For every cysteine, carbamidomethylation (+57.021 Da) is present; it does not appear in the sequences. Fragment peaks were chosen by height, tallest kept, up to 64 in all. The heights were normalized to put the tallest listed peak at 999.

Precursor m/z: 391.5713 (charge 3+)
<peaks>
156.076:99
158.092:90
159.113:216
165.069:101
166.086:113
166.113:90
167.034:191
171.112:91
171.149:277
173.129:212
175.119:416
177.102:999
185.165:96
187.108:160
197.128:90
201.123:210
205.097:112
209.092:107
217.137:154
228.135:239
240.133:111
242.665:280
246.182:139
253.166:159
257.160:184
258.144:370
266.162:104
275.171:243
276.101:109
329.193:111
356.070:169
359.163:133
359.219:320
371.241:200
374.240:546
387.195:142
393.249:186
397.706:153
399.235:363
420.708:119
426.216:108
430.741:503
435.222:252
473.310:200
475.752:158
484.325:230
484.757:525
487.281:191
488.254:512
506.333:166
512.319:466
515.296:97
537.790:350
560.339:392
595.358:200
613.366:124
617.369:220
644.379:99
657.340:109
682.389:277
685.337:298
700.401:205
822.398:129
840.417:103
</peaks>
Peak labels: 253.166 b2-NH3, 257.160 y2-H2O, 258.144 y2-NH3, 275.171 y2, 371.241 a3, 374.240 y3, 399.235 b3, 473.310 y4, 484.325 a4, 512.319 b4, 560.339 y5, 595.358 b5-H2O, 613.366 b5, 682.389 b6-H2O, 700.401 b6
Suggested sequence: IRELTSVVQK
How sure: 0.99
Precursor error: -0.3 ppm
Explained intensity: 29%
Precursor neutral mass: 1171.692 Da

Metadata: The sample was taken from Nicotiana benthamiana. Experimental condition: material: leaf. Peptides were produced with trypsin as the protease. Mass spectrometer Q Exactive, fragmentation HCD.